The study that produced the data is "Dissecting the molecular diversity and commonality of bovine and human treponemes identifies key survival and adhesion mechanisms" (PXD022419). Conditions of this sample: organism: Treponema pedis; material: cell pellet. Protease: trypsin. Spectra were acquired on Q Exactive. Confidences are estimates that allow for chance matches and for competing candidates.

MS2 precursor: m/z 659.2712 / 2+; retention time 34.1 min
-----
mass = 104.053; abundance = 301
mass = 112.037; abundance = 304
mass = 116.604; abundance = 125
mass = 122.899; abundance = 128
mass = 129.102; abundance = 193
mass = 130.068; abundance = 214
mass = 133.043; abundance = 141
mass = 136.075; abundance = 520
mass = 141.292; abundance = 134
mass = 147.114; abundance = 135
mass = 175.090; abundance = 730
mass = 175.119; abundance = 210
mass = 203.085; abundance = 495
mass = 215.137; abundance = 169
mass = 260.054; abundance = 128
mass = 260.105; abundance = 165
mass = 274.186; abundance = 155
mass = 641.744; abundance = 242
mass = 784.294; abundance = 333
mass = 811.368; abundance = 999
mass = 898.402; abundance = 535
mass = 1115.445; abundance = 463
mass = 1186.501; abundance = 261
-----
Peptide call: MAGC[Carbamidomethyl]SPDNFYR
Probability: 99%
Molecular formula: C55H80N16O18S2; Theoretical neutral mass: 1316.5278 Da; Share of listed intensity explained: 68%; Bonds covered: 6 of 10; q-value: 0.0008; Protein: NAD kinase (nadK, S6A165); Position in protein: 257-267; Measured neutral mass: 1316.528 Da; Order not shown by the fragments: P6-Y10
Fragment matches:
104.053 → immonium M
133.043 → immonium C(cam)
136.075 → immonium Y
175.090 → a2
175.119 → y1
203.085 → b2
260.105 → b3
811.368 → y6
898.402 → y7
1115.445 → y9
1186.501 → y10